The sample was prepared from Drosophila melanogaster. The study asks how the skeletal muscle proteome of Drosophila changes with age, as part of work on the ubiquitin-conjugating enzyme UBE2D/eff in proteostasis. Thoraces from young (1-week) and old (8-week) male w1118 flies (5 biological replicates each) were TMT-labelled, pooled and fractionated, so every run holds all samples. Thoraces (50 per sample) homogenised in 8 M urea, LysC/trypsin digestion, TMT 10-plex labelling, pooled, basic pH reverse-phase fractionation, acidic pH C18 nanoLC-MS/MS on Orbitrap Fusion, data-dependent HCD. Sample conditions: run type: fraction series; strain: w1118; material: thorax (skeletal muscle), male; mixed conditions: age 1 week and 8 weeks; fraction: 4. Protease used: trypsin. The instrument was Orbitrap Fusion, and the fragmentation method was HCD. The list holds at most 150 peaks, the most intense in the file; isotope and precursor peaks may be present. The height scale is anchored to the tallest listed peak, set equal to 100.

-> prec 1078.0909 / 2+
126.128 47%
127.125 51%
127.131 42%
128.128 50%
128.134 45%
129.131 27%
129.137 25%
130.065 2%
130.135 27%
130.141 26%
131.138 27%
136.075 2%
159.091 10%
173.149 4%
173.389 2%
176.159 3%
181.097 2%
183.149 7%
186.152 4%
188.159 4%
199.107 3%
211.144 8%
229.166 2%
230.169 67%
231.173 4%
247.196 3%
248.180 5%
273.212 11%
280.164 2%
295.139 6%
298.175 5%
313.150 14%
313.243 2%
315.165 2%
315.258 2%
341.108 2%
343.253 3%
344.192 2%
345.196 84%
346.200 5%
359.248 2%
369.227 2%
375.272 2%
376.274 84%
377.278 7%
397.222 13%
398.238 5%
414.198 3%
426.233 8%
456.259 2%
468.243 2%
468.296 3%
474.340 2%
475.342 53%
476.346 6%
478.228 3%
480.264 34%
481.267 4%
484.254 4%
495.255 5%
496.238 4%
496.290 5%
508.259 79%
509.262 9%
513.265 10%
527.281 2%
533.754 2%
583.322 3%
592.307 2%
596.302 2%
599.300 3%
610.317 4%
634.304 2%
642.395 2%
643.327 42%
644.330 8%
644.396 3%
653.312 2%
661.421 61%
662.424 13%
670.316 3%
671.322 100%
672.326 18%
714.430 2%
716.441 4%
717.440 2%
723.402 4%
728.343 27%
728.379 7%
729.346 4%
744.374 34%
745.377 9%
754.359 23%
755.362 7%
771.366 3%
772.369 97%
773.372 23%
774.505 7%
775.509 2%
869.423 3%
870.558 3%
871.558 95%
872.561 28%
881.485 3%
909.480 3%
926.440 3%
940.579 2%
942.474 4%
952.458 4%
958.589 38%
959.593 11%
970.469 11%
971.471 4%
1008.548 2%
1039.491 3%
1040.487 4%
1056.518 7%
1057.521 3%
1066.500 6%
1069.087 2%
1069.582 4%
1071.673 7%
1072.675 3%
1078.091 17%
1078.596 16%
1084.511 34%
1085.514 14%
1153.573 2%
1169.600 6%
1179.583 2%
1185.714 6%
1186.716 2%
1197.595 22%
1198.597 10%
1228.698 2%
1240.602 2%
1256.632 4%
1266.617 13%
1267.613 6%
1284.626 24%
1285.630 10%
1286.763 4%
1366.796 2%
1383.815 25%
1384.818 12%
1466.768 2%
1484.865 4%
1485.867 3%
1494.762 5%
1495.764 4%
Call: [+229.1629]-DYYTPTNLSPLWVK[+229.1629] 99%
Formula: C97[13C]8H157N19[15N]2O27; Calculated mass: 2154.1767 Da; Mass error: -4.4 ppm; Intensity explained: 91%; Bond coverage: 13 of 13; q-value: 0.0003; Neutral mass: 2154.167 Da; Order taken from the database: none
Interpreted peaks: b3 671.322, b4 772.369, y5 871.558, y1 376.274, b1 345.196, b2 508.259, tag ion 230.169, y3 661.421, y2 475.342, reporter ion 127.125, reporter ion 128.128, reporter ion 126.128, reporter ion 128.134, reporter ion 127.131, a3 643.327, y6 958.589, a2 480.264, a4 744.374, b7 1084.511, y5 isotope 872.561, reporter ion 129.131, reporter ion 130.135, reporter ion 131.138, reporter ion 130.141, y10 1383.815, reporter ion 129.137, b9 1284.626, b4-H2O 754.359, b4 isotope 773.372, b8 1197.595, b3 isotope 672.326, p 2+ 1078.091, p 2+ isotope 1078.596, internal PTN 313.150, b7 isotope 1085.514, internal PLW 397.222, y3 isotope 662.424, b9-H2O 1266.617, y10 isotope 1384.818, y6 isotope 959.593, b6 970.469, b9 isotope 1285.630, immonium W 159.091, internal PTNLS 513.265, b8 isotope 1198.597, b2 isotope 509.262, a4 isotope 745.377, internal PL 211.144, internal PTNL 426.233, a3 isotope 644.330, y1 isotope 377.278, a7 1056.518, y7 1071.673, internal PL-CO 183.149, y4 774.505, b4-H2O isotope 755.362, a8 1169.600, y8 1185.714, internal PTN-H2O 295.139, b9-H2O isotope 1267.613, y2 isotope 476.346, b7-H2O 1066.500, b11 1494.762, b1 isotope 346.200, internal PLWV 496.290, internal LSP 298.175, internal PTNLSP 610.317, y11 1484.865, a2 isotope 481.267, b11 isotope 1495.764, b6-H2O 952.458, internal SPLW 484.254, y9 1286.763, a6 942.474, a9 1256.632, b6 isotope 971.471, p-NH3 2+ 1069.582, tag ion isotope 231.173, y11 isotope 1485.867, y7 isotope 1072.675, b5 869.423, a7 isotope 1057.521, internal TPTN 414.198, internal TP 199.107, y3-NH3 644.396, b8-H2O 1179.583, y1-NH3 359.248, a11 1466.768, y6-H2O 940.579, p-H2O 2+ 1069.087, b3-H2O 653.312, internal LSP-H2O 280.164, y8 isotope 1186.716, immonium Y 136.075, y10-NH3 1366.796, y4 isotope 775.509, internal TP-H2O 181.097, internal NLS 315.165